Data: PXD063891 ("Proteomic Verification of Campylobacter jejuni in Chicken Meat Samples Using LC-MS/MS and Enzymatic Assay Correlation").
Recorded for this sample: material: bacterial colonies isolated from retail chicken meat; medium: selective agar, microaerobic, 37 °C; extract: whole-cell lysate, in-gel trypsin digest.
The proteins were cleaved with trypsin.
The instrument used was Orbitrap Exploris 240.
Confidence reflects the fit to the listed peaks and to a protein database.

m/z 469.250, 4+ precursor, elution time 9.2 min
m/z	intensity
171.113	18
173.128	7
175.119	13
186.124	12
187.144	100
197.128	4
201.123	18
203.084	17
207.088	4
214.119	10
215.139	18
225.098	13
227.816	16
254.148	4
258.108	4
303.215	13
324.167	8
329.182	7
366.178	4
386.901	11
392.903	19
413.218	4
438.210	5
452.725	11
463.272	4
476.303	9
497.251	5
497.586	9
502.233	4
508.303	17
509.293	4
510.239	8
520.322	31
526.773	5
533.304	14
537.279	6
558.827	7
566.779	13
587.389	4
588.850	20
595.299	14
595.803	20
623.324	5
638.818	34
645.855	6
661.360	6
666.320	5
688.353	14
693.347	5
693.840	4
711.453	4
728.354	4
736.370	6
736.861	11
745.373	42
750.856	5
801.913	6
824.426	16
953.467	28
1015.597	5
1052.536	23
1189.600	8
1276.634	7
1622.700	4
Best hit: GITINVSHVEYQTEKR
Estimated confidence: confident, 99%
Cleavages seen: 13 of 15
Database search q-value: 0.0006
Interpreted peaks:
171.113 b2
175.119 y1
254.148 b3-18
303.215 y2
324.167 internal VSH
329.182 internal TIN
366.178 internal HVE
438.210 internal NVSH
497.251 y12^3+
526.773 y8^2+
533.304 y4
595.299 y9^2+
595.803 y9^2+ M+1
638.818 y10^2+
661.360 y5
688.353 y11^2+
736.370 y12-18^2+
736.861 y12-17^2+
745.373 y12^2+
801.913 y13^2+
824.426 y6
953.467 y7
1052.536 y8
1189.600 y9
1276.634 y10